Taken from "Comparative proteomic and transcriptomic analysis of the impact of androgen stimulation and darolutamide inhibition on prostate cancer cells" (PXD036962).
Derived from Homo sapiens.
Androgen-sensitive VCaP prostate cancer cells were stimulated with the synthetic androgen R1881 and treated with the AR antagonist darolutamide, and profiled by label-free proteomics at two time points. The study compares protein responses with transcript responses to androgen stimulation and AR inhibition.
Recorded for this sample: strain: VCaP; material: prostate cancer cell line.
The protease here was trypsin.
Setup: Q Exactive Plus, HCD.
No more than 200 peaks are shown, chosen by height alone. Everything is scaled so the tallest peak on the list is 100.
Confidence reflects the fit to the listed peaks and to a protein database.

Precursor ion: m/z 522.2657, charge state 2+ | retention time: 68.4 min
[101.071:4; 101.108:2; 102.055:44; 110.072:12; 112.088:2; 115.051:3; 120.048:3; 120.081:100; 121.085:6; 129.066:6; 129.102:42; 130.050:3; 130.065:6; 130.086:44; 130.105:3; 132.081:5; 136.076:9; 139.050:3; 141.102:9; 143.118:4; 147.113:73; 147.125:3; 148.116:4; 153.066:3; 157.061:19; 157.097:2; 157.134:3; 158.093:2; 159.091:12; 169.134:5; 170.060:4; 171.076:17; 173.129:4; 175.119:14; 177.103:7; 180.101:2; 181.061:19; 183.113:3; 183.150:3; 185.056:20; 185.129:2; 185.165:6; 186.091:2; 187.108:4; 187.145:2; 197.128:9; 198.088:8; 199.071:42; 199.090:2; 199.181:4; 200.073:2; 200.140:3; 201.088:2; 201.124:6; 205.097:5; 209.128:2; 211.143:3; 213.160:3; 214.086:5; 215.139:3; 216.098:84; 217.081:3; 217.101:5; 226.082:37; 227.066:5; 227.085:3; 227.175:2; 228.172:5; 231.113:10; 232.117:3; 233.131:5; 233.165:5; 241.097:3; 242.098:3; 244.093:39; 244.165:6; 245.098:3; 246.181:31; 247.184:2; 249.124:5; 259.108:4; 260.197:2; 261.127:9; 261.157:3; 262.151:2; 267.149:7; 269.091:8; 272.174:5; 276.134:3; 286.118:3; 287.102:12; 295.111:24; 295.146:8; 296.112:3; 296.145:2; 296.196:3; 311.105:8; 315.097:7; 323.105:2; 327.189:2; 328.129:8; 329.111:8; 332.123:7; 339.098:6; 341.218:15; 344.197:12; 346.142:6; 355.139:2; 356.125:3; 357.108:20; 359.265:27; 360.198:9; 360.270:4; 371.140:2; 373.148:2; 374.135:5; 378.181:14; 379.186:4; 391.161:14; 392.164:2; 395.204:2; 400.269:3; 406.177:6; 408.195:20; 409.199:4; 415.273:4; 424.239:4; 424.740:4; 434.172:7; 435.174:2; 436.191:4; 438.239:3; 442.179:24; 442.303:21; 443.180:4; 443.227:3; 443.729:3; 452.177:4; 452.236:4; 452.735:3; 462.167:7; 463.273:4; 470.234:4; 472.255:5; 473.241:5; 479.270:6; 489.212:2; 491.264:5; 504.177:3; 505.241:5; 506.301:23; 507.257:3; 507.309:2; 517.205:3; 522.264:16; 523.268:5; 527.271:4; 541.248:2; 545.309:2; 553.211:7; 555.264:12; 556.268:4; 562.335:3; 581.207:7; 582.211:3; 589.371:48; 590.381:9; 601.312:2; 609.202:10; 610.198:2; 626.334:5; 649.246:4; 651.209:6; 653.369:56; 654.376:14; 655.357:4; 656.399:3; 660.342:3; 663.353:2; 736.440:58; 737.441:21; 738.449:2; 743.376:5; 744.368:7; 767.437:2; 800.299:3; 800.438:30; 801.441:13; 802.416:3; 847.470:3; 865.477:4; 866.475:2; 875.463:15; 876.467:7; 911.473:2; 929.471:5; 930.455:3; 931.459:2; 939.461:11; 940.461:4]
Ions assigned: 147.113 [y1], 246.181 [y2], 359.265 [y3], 506.301 [y4], 653.369 [y5], 327.189 [y5++], 800.438 [y6], 244.093 [b2], 391.161 [b3], 129.102 [y1-H2O], 130.086 [y1-NH3], 228.172 [y2-H2O], 442.303 [y4-CH4SO], 589.371 [y5-CH4SO], 736.440 [y6-CH4SO], 865.477 [y7-CH4SO], 911.473 [y7-H2O], 226.082 [b2-H2O], 227.066 [b2-NH3], 373.148 [b3-H2O], 374.135 [b3-NH3], 216.098 [a2], 522.264 [precursor++], 360.198 [M[Oxidation]LV internal], 408.195 [FM[Oxidation]L internal], 442.179 [FFM[Oxidation] internal], 555.264 [FFM[Oxidation]L internal], 101.108 [K immonium], 102.055 [E immonium], 120.081 [F immonium], 121.085 [F immonium M+1], 148.116 [y1 M+1], 217.101 [a2 M+1], 227.085 [b2-H2O M+1], 245.098 [b2 M+1], 247.184 [y2 M+1], 360.270 [y3 M+1], 392.164 [b3 M+1], 409.199 [FM[Oxidation]L internal M+1], 443.180 [FFM[Oxidation] internal M+1], 507.309 [y4 M+1], 556.268 [FFM[Oxidation]L internal M+1], 654.376 [y5 M+1], 737.441 [y6-CH4SO M+1], 738.449 [y6-CH4SO M+2], 801.441 [y6 M+1], 866.475 [y7-CH4SO M+1]
Call: NEFFM[Oxidation]LVK 99%
Theoretical neutral mass: 1042.5158 Da; Share of listed intensity explained: 53%; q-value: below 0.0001; Residues whose order the peaks leave open: N1-E2